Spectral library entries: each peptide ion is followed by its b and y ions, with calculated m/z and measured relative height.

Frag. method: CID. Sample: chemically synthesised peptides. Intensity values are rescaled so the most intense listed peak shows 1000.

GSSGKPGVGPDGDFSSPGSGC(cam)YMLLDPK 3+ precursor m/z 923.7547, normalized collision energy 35
359.193, 60 <y3>
412.717, 20 <b10(2+)>
417.209, 70 <b5>
440.236, 20 <y7(2+)>
472.277, 50 <y4>
498.741, 10 <b12(2+)>
514.262, 20 <b6>
548.762, 10 <y9(2+)>
556.254, 10 <b13(2+)>
571.283, 20 <b7>
585.361, 80 <y5>
620.789, 50 <y11(2+)>
629.789, 20 <b14(2+)>
669.315, 750 <y12(2+)>
670.352, 250 <b8>
673.305, 30 <b15(2+)>
712.831, 290 <y13(2+)>
716.401, 100 <y6>
727.373, 60 <b9>
756.347, 90 <y14(2+)>
765.347, 50 <b17(2+)>
793.858, 30 <b18(2+)>
824.426, 70 <b10>
829.881, 100 <y15(2+)>
837.374, 80 <b19(2+)>
865.884, 240 <b20(2+)>
879.464, 120 <y7>
887.395, 170 <y16(2+)>
939.453, 120 <b11>
945.900, 10 <b21(2+)>
973.419, 20 <y18(2+)>
996.474, 20 <b12>
1021.945, 40 <y19(2+)>
1027.431, 60 <b22(2+)>
1039.495, 80 <y8>
1050.456, 190 <y20(2+)>
1092.952, 100 <b23(2+)>
1096.517, 290 <y9>
1099.990, 90 <y21(2+)>
1111.501, 180 <b13>
1128.501, 70 <y22(2+)>
1149.494, 90 <b24(2+)>
1177.027, 180 <y23(2+)>
1183.549, 120 <y10>
1206.036, 120 <b25(2+)>
1240.570, 140 <y11>
1241.075, 100 <y24(2+)>
1258.570, 90 <b14>
1263.549, 1000 <b26(2+)>
1269.586, 50 <y25(2+)>
1312.076, 10 <b27(2+)>
1313.102, 20 <y26(2+)>
1337.623, 610 <y12>
1345.602, 160 <b15>
1424.655, 110 <y13>
1432.634, 370 <b16>
1511.687, 50 <y14>
1658.755, 10 <y15>

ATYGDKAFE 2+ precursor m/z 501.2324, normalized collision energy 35
148.060, 105 <y1>
173.092, 211 <b2>
295.129, 175 <y2>
318.653, 35 <b6(2+)>
336.155, 35 <b3>
366.166, 18 <y3>
393.177, 70 <b4>
415.190, 667 <y7(2+)>
427.706, 70 <b8(2+)>
465.714, 88 <y8(2+)>
494.261, 105 <y4>
508.204, 18 <b5>
609.288, 105 <y5>
636.299, 35 <b6>
666.309, 562 <y6>
707.336, 193 <b7>
829.373, 1000 <y7>
854.404, 631 <b8>

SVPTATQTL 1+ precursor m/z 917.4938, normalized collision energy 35
456.245, 10 <b5>
462.256, 20 <y4>
533.293, 20 <y5>
557.293, 30 <b6>
685.352, 70 <b7>
731.393, 1000 <y7>
786.399, 110 <b8>

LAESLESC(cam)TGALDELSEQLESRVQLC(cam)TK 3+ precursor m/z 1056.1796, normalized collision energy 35
514.287, 30 <b5>
521.275, 10 <y4>
643.330, 40 <b6>
649.334, 10 <y5>
730.362, 20 <b7>
789.401, 50 <y13(2+)>
845.943, 30 <y14(2+)>
890.392, 30 <b8>
904.503, 10 <y7>
910.465, 50 <y15(2+)>
967.978, 140 <y16(2+)>
991.535, 40 <y8>
1024.520, 190 <y17(2+)>
1088.549, 390 <y19(2+)>
1119.499, 20 <b11>
1120.578, 10 <y9>
1139.073, 380 <y20(2+)>
1219.089, 400 <y21(2+)>
1232.583, 20 <b12>
1233.662, 20 <y10>
1262.604, 1000 <y22(2+)>
1327.126, 830 <y23(2+)>
1383.668, 170 <y24(2+)>
1427.184, 170 <y25(2+)>
1491.705, 40 <y26(2+)>
1527.224, 10 <y27(2+)>

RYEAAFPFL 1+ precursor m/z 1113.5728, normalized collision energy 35
320.172, 51 <b2>
376.223, 205 <y3>
449.214, 692 <b3>
520.251, 244 <b4>
523.292, 154 <y4>
591.289, 500 <b5>
738.357, 1000 <b6>
835.410, 141 <b7>
957.472, 26 <y8>
982.478, 744 <b8>

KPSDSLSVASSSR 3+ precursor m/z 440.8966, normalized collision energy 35
175.119, 30 <y1>
218.611, 20 <y4(2+)>
254.130, 210 <y5(2+)>
258.127, 20 <b5(2+)>
262.151, 30 <y2>
303.664, 70 <y6(2+)>
347.180, 80 <y7(2+)>
349.183, 160 <y3>
358.185, 110 <b7(2+)>
407.719, 730 <b8(2+)>
436.215, 410 <y4>
486.753, 110 <b10(2+)>
507.252, 1000 <y5>
515.246, 10 <b5>
530.269, 40 <b11(2+)>
606.321, 50 <y6>
628.330, 70 <b6>
693.353, 20 <y7>
715.362, 110 <b7>
814.430, 170 <b8>

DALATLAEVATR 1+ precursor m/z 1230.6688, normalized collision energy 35
446.272, 60 <y4>
585.324, 20 <b6>
656.361, 20 <b7>
759.436, 30 <y7>
785.404, 30 <b8>
860.484, 20 <y8>
884.472, 20 <b9>
931.521, 20 <y9>
1044.605, 30 <y10>
1115.642, 1000 <y11>

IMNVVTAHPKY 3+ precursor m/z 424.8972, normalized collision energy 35
182.081, 80 <y1>
245.132, 140 <b2>
308.166, 10 <y5(2+)>
310.176, 40 <y2>
359.175, 60 <b3>
407.229, 80 <y3>
408.224, 110 <y7(2+)>
433.731, 30 <b8(2+)>
457.758, 70 <y8(2+)>
458.243, 70 <b4>
482.258, 10 <b9(2+)>
514.780, 1000 <y9(2+)>
544.288, 20 <y4>
546.305, 180 <b10(2+)>
580.300, 420 <y10(2+)>
615.325, 20 <y5>
716.373, 70 <y6>
815.441, 100 <y7>
866.455, 20 <b8>

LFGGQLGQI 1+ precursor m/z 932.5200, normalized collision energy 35
375.203, 10 <b4>
430.266, 70 <y4>
503.261, 210 <b5>
558.325, 40 <y5>
615.346, 50 <y6>
616.345, 410 <b6>
672.367, 490 <y7>
673.367, 260 <b7>
801.425, 1000 <b8>
819.436, 110 <y8>